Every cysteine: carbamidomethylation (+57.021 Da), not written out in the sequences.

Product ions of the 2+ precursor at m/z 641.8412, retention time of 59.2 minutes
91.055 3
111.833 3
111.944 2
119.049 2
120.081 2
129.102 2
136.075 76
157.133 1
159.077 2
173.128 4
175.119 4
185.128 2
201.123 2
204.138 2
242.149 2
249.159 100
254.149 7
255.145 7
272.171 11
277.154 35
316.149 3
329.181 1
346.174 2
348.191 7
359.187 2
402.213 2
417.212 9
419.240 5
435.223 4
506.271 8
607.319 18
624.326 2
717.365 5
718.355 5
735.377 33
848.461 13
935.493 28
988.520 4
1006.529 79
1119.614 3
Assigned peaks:
mz,ion
120.08,Imm-F
136.08,Imm-Y
157.13,internal-IA-CO
159.08,internal-AS
173.13,internal-SI-CO
175.12,y1+
185.13,internal-IA
201.12,internal-SI
242.15,internal-IQ
249.16,a2+
255.15,y2-NH3+
272.17,y2+
277.15,b2+
329.18,internal-SIQ
348.19,b3+
359.19,y6-H2O++
402.21,y3-NH3+
417.21,b4-H2O+
419.24,y3+
435.22,b4+
506.27,y4+
607.32,y5+
717.37,y6-H2O+
718.36,y6-NH3+
735.38,y6+
848.46,y7+
935.49,y8+
988.52,y9-H2O+
1006.53,y9+
1119.61,y10+
Possible peptides:
* YIASIQTSFPR (confident)
Modifications: none; Molecular formula: C59H91N15O17; Share of listed intensity explained: 95%; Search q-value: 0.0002; From protein: RagB/SusD domain protein (PBR_0731, D8DT52); Neutral mass: 1281.668 Da; Order taken from the database: none

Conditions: Material from Segatella baroniae B14 was analysed. Protein extraction, SDS-PAGE, in-gel tryptic digest, STAGE tips; nano-LC (C18, 110 min gradient) on Q Exactive HF-X, label-free quantification with MaxQuant. Experimental condition: strain: B14; material: cells; medium: M2-B. The proteins underwent trypsin digestion. The fragmentation method was HCD.